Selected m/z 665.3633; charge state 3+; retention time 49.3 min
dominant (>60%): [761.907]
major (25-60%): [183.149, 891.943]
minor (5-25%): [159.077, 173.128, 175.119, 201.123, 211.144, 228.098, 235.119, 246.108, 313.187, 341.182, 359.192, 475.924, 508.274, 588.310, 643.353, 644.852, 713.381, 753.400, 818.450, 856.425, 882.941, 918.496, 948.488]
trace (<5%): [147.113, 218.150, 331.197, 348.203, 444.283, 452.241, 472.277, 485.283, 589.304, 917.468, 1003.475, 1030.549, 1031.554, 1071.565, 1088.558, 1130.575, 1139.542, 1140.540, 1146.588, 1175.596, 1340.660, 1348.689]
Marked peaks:
159.077 b(2)
173.128 internal SL-CO
175.119 y(1)
183.149 internal IP-CO
201.123 internal SL
211.144 internal IP
228.098 b(3)-H2O
235.119 internal PH
246.108 b(3)
331.197 a(4)
341.182 b(4)-H2O
348.203 internal IPH
359.192 b(4)
444.283 a(5)
472.277 b(5)
588.310 y(12) 2+
644.852 y(13) 2+
713.381 y(14) 2+
753.400 b(16) 2+
761.907 y(15) 2+
818.450 y(16) 2+
1031.554 y(10)
Proposed peptide: SASLIPHISGLEGGSVSARR
How sure: almost certain
Also possible: none found
PTMs: none
Elemental formula: C84H144N28O28
Theoretical neutral mass: 1993.0705 Da
Precursor mass error: -1.2 ppm
Intensity explained: 70%
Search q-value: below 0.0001
Neutral mass: 1993.068 Da
Order taken from the database: S1-A2, S9-G10, L11-V16, S17-R19

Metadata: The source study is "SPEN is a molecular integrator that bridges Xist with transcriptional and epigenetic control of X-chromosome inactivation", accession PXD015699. The sample was sourced from Mus musculus. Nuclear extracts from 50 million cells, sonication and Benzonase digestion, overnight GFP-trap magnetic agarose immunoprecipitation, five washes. Sample details: material: nuclear extract; extract: GFP-trap immunoprecipitate. The digestion used trypsin. Recorded with HCD fragmentation (instrument: Q Exactive HF-X).